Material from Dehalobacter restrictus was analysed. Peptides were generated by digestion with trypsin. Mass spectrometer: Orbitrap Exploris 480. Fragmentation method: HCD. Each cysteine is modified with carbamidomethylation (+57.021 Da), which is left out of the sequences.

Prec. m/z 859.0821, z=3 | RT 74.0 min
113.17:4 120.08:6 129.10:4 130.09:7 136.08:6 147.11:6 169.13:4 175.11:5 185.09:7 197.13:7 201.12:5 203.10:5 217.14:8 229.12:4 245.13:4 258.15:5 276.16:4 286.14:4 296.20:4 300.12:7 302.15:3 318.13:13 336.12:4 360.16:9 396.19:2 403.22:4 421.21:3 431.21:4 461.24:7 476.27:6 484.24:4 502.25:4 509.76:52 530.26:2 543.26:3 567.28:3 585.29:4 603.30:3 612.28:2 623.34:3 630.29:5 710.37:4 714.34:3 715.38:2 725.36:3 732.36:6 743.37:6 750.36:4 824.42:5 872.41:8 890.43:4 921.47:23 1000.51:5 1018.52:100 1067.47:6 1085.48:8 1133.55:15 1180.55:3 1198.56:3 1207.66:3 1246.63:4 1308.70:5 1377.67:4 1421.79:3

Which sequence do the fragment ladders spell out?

Precursor: m/z 859.0821; charge: 3+; neutral mass: 2574.224 Da.

y series from the C-terminal end, starting value H2O + H+ (19.018):
y1 147.11: +128.09 = K
y2 276.16: +129.05 = E
y4 476.27: +200.11 = a gap that fits L/I + S, or T + V (order open)
y5 623.34: +147.07 = F
y6 710.37: +87.03 = S
y7 824.42: +114.05 = N
y8 921.47: +97.05 = P
y9 1018.52: +97.05 = P
y10 1133.55: +115.03 = D
y11 1246.63: +113.08 = L/I
y12 1377.67: +131.04 = M
Delta (MH+ - last y): 1197.56 = an unread stretch

b series, read from the N-terminus, beginning at a proton (1.007):
b2 203.10: +202.09 = a gap that fits A + M, or T + T (order open)
b3 318.13: +115.03 = D
b4 431.21: +113.08 = L/I
b5 502.25: +71.04 = A
b6 603.30: +101.05 = T
b7 750.36: +147.06 = F
b? 1085.48: +335.12 = an unread stretch
b? 1198.56: +113.08 = L/I

From these steps alone: (202.09 Da)DLATF(335.12 Da)LMLDPPNSF(200.11 Da)EK. Mass does not tell L from I, so L stands for either.

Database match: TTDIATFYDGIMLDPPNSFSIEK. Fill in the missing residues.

202.09 Da is TT, whose residues add up to 202.095.
335.12 Da is YDG, whose residues add up to 335.112.
200.11 Da is SI, whose residues add up to 200.116.
Whole peptide: calculated 2574.220 Da, measured 2574.224.

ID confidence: almost certain, 99%
Assignments:
y9	1018.52
y9++	509.76
y8	921.47
y10	1133.55
b3	318.13
internal MLD	360.16
internal IM-CO	217.14
b10	1085.48
b3-H2O	300.12
y1-NH3	130.09
b2-H2O	185.09
y8++	461.24
b7-H2O	732.36
y1	147.11
b10-H2O	1067.47
immonium F	120.08
immonium Y	136.08
y4	476.27
internal PPNSFS	630.29
y7	824.42
internal SI	201.12
b2	203.10
a2	175.11
y9-H2O	1000.51
y2-H2O	258.15
y6	710.37
y11	1246.63
internal IM	245.13
b7	750.36
b6-H2O	585.29
y1-H2O	129.10
b4	431.21
b5-H2O	484.24
b5	502.25
y2	276.16
internal DGI	286.14
internal DI	229.12
internal YDG	336.12
y12	1377.67
y10++	567.28
y5	623.34
internal GIM	302.15
internal PPNSF	543.26
b11-H2O	1180.55
b6	603.30
b11	1198.56
internal PPNS	396.19